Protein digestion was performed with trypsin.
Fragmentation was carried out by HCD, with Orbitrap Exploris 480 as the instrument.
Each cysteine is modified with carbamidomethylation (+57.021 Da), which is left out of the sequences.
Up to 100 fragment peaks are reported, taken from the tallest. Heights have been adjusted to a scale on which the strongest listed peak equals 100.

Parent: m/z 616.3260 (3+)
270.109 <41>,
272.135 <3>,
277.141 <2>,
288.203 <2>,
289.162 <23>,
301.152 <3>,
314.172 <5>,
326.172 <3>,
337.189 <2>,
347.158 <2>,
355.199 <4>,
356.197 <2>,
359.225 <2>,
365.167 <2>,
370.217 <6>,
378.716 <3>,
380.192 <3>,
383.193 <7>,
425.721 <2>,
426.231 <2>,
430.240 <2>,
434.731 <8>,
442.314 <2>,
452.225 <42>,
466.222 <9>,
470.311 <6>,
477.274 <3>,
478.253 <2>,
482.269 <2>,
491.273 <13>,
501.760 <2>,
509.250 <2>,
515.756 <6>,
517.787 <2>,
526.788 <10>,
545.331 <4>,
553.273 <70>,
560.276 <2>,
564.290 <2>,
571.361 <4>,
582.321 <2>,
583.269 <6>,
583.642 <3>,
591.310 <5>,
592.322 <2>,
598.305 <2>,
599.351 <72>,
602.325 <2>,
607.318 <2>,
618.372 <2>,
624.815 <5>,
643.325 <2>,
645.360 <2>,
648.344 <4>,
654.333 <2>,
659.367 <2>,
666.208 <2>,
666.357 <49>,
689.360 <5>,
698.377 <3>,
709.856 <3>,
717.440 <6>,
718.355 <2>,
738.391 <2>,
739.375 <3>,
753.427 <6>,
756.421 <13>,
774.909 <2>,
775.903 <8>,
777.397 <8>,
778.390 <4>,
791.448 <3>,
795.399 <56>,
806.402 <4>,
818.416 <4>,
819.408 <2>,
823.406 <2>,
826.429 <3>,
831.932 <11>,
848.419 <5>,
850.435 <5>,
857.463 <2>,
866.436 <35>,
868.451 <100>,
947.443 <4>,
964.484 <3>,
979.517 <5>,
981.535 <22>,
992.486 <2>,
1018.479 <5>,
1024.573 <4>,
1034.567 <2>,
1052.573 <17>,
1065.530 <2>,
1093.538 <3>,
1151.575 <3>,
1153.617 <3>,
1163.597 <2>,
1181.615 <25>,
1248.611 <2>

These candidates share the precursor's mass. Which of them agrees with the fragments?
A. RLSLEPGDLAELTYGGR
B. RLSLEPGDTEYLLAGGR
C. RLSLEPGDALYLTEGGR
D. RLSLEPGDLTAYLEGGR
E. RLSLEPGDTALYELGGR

(A)

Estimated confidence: 0.99
Ions assigned: 270.11 [int(PGD)]; 272.14 [y3-17]; 277.14 [y5^2]; 289.16 [y3]; 314.17 [int(LAE)]; 383.19 [int(PGDL)]; 425.72 [b8-18^2]; 434.73 [b8^2]; 442.31 [a4]; 452.23 [y4]; 470.31 [b4]; 482.27 [b9-18^2]; 491.27 [b9^2]; 517.79 [b10-18^2]; 526.79 [b10^2]; 553.27 [y5]; 564.29 [y16^3]; 582.32 [b5-17]; 583.27 [int(PGDLAE)]; 591.31 [b11^2]; 599.35 [b5]; 624.82 [y12^2]; 648.34 [y6-18]; 666.36 [y6]; 698.38 [b13^2]; 753.43 [b7]; 795.40 [y7]; 848.42 [y8-18]; 850.44 [b8-18]; 866.44 [y8]; 868.45 [b8]; 979.52 [y9]; 981.54 [b9]; 1024.57 [a10]; 1034.57 [b10-18]; 1052.57 [b10]; 1151.58 [y11]; 1153.62 [a11]; 1163.60 [b11-18]; 1181.62 [b11]; 1248.61 [y12]